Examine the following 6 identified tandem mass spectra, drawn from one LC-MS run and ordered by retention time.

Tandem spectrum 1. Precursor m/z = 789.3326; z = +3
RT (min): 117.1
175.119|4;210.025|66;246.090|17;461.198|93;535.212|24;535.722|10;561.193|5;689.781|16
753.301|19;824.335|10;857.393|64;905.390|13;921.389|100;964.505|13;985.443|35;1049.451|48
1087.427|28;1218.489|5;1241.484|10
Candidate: MNAEDPDVGTGMVGAPAC[Carbamidomethyl]GDVM[Oxidation]R [strong]
Mods: carbamidomethylation on C18 and oxidation on M22; Bonds covered: 9 of 22
Marked peaks:
921.389 y8
461.198 y8++
857.393 y8-CH4SO
1049.451 y10
985.443 y10-CH4SO
1087.427 b11
753.301 y6
246.090 b2
824.335 y7
561.193 b5
1218.489 b12
175.119 y1

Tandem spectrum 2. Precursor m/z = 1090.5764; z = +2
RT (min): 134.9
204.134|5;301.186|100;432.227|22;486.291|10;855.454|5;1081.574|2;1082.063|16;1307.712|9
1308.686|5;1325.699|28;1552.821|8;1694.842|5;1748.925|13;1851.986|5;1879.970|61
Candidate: TGINEINLPARQPGSSIMPGK [strong]
Mods: none; Bonds covered: 6 of 20
Marked peaks:
301.186 y3
1879.970 b18
1325.699 y13
432.227 y4
1082.063 p-NH3++
1748.925 b17
1307.712 b12
1552.821 y15
204.134 y2
855.454 b8
1081.574 p-H2O++

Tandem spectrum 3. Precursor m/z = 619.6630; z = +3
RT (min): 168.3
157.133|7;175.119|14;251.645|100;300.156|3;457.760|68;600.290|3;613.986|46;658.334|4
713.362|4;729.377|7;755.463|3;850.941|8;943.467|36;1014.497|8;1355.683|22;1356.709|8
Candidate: RMLQEAVDALLDNGRR [strong]
Mods: none; Bonds covered: 7 of 15
Marked peaks:
251.645 y4++
457.760 y8++
613.986 p-NH3+++
943.467 b8
1355.683 b12
175.119 y1
850.941 y15++
1014.497 b9
729.377 b6
658.334 b5
713.362 y6-NH3
300.156 y5-H2O++
600.290 y5-NH3

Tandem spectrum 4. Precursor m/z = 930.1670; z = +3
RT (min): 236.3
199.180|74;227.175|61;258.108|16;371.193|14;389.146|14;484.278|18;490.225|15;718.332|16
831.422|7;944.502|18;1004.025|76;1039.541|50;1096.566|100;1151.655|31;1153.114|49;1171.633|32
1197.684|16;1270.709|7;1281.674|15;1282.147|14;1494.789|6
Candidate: LLEQLNAGNLDLSHVQVLILDEADR [very strong]
Mods: none; Bonds covered: 12 of 24
Marked peaks:
1096.566 y20++
1004.025 y18++
199.180 a2
227.175 b2
1039.541 y19++
1153.114 y21++
1171.633 y10
944.502 y8
484.278 b4
718.332 y6
258.108 internal EQ
490.225 y4
1281.674 y23++
371.193 internal LEQ
1270.709 y11
831.422 y7
1494.789 y13

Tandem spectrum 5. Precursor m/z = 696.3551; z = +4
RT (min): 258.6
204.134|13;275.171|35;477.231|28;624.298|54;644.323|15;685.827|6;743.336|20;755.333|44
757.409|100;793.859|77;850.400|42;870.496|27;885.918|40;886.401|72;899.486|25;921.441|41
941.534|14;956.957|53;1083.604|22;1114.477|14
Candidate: LKEGDTLIAAAITDGAKEVMMFSDAGK [very strong]
Mods: none; Bonds covered: 16 of 26
Marked peaks:
757.409 b7
793.859 y15++
624.298 y6
956.957 y19++
755.333 y7
850.400 y16++
921.441 y18++
885.918 y17++
275.171 y3
477.231 y5
870.496 b8
899.486 b18++
1083.604 b11
743.336 y14++
644.323 b6
941.534 b9
1114.477 y10
204.134 y2
685.827 y13++

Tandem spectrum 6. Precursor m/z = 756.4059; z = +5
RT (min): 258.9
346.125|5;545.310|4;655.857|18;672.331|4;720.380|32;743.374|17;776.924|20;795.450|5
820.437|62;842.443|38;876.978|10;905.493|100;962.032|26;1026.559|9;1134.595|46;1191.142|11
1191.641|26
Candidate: AMLQDIAVLTGGQVISEEIGLSLETATLEHLGNAKR [strong]
Mods: none; Bonds covered: 15 of 35
Marked peaks:
905.493 y17++
820.437 y15++
1134.595 y21++
842.443 b8
720.380 y13++
1191.641 y11-H2O
962.032 y18++
776.924 y14++
655.857 y12++
743.374 b7
1191.142 y22++
876.978 y16++
1026.559 y19++
346.125 internal SEE
795.450 y7
672.331 b6
545.310 y5

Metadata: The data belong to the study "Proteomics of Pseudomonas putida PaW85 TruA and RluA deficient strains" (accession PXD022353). Organism(s): Pseudomonas putida KT2440. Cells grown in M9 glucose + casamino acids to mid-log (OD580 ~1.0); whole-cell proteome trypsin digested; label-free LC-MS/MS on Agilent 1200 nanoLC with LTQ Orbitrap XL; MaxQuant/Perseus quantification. Recorded for this sample: strain: PaW85 (KT2440 isogenic); material: whole cells; genotype: rluA deletion; medium: M9 glucose + casamino acids; time: mid-log phase. Proteolysis: trypsin. These spectra were measured on LTQ Orbitrap XL.